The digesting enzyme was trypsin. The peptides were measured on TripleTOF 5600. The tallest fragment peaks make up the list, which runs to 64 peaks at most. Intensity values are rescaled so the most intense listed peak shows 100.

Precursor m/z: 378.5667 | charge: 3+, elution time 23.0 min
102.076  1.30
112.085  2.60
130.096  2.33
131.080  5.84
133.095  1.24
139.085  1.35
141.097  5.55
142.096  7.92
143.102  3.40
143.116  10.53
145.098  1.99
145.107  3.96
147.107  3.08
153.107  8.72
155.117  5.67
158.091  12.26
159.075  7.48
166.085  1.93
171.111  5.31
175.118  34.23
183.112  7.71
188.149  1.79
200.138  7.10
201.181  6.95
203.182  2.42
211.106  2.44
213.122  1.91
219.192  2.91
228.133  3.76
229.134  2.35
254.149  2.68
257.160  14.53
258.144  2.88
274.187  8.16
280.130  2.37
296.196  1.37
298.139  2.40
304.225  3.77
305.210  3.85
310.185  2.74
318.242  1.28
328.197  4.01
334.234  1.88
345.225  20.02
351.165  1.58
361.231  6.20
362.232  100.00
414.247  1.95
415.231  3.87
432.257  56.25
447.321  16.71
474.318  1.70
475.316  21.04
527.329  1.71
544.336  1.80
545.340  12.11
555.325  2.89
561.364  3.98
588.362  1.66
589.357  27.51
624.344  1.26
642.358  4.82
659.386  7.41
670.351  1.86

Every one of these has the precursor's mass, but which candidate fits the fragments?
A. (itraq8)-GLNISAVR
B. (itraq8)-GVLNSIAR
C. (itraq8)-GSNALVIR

Best fit: A
Matched b and y ions by option: 9 for A, 2 for B and 2 for C.

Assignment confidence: confident
Fragment assignments:
ion	m/z
b1	362.232
y4	432.257
y1	175.118
b3	589.357
b2	475.316
y3	345.225
a2	447.321
y2-NH3	257.160
y1-NH3	158.091
y5	545.340
y2	274.187
SA internal	159.075
y6	659.386
LN-CO internal	200.138
SA-CO internal	131.080
y6-NH3	642.358
y3-NH3	328.197
a3	561.364
y4-NH3	415.231
intact tag	305.210
LN internal	228.133
SAV internal	258.144
Imm-R-NH3	112.085
y4-H2O	414.247
a1	334.234
y5-H2O	527.329